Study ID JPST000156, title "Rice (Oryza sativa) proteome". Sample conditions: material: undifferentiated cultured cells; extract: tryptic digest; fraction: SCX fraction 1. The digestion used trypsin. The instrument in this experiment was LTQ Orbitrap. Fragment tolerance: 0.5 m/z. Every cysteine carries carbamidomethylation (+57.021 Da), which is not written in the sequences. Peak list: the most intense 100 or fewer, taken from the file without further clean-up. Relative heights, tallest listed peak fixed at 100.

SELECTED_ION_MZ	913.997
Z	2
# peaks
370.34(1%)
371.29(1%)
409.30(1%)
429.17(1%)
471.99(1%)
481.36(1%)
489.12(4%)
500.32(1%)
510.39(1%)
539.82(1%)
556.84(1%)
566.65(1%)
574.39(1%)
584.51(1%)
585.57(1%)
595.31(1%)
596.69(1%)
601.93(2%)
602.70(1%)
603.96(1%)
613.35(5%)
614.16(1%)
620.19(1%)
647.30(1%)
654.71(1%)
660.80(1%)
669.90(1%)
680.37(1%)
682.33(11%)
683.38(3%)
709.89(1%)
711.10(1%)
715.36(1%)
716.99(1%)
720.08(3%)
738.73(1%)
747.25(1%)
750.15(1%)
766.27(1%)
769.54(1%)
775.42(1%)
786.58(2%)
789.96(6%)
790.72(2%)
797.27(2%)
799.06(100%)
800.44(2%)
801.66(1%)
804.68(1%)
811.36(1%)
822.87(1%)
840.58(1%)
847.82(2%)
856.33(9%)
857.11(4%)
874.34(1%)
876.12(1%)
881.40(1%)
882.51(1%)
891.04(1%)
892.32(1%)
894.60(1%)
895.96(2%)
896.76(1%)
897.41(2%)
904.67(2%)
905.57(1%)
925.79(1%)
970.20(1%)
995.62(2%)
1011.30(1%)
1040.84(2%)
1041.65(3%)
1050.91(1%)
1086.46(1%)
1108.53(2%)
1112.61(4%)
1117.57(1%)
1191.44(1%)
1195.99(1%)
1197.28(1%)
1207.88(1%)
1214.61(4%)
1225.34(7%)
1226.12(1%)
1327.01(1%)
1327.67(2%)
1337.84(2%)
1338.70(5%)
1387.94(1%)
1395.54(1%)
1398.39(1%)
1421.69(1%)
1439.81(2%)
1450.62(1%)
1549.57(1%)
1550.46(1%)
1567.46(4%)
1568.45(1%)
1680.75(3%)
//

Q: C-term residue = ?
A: Lysine (K)

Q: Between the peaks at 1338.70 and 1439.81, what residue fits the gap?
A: The residue matching the gap of 101.11 is threonine (T), residue mass 101.05.

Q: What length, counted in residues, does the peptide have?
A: The peptide has 16 residues.

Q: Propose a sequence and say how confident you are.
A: DDLRLPSDEALLTQIK
Confidence: 0.99

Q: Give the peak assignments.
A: y4+ at 489.12; b5+ at 613.35; b5+ isotope at 614.16; a6+ at 682.33; y14-H2O++ at 789.96; b7+ at 797.27; y14++ at 799.06; y15++ at 856.33; y8-H2O+ at 897.41; b10+ at 1112.61; y11+ at 1214.61; b11+ at 1225.34; b12+ at 1338.70; b13+ at 1439.81; b14+ at 1567.46; b14+ isotope at 1568.45; b15+ at 1680.75

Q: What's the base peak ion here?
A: Peak at m/z 799.06, assigned y14++: the last 14 residues (LRLPSDEALLTQIK), charge 2+.